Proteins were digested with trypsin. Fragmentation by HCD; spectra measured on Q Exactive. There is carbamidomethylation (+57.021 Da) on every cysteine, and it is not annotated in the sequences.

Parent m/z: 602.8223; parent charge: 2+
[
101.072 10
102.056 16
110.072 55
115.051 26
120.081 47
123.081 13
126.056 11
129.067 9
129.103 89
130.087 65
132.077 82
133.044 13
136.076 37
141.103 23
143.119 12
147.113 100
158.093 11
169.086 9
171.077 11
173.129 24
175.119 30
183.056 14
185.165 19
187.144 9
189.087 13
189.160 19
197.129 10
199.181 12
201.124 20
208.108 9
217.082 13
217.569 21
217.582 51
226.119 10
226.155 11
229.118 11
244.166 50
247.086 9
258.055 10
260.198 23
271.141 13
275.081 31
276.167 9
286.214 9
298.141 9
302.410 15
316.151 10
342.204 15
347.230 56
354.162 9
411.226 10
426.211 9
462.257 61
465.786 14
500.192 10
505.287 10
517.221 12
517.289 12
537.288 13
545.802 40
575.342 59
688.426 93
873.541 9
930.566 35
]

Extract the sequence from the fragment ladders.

Since the precursor at m/z 602.8223 has charge 2+, its neutral mass is 1203.630 Da.

The y series is read from the C-terminus and starts from water plus a proton (19.018):
y1 147.113: +128.095 = K
y2 260.198: +113.085 = L/I
y3 347.230: +87.032 = S
y4 462.257: +115.027 = D
y5 575.342: +113.085 = L/I
y6 688.426: +113.084 = L/I
y 930.566: +242.140 = a gap that could be E + L/I, or K + N
From the last y ion to the intact peptide (MH+): 274.07 = a gap that could be C(+57.02) + N

Starting from a proton (1.007), the b series reads from the N-terminus:
b2 275.081: +274.074 = a gap that could be C(+57.02) + N
b 517.221: +242.140 = a gap that could be E + L/I, or K + N

Together the steps give [274.074 Da][242.140 Da]LLDSLK, with each open stretch written as its mass. Mass does not tell L from I, so L stands for either.

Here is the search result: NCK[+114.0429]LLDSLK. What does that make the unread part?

274.074 Da is NC[+57.0215], whose residues add up to 274.074.
242.140 Da is K[+114.0429], whose residues add up to 242.138.
Total: 1203.628 Da calculated, 1203.630 Da from the precursor.

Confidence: high
Matched peaks: y1 147.113; y6 688.426; y1-H2O 129.103; y1-NH3 130.087; y4 462.257; y5 575.342; y3 347.230; y8^2+ 545.802; y7 930.566; b2 275.081; y2 260.198; internal-LLD 342.204; y7^2+ 465.786; y8-NH3^2+ 537.288; imm(C(cam)) 133.044; b3 517.221; b2-NH3 258.055; b3-NH3 500.192; internal-LDS 316.151; internal-LDS-H2O 298.141; a2 247.086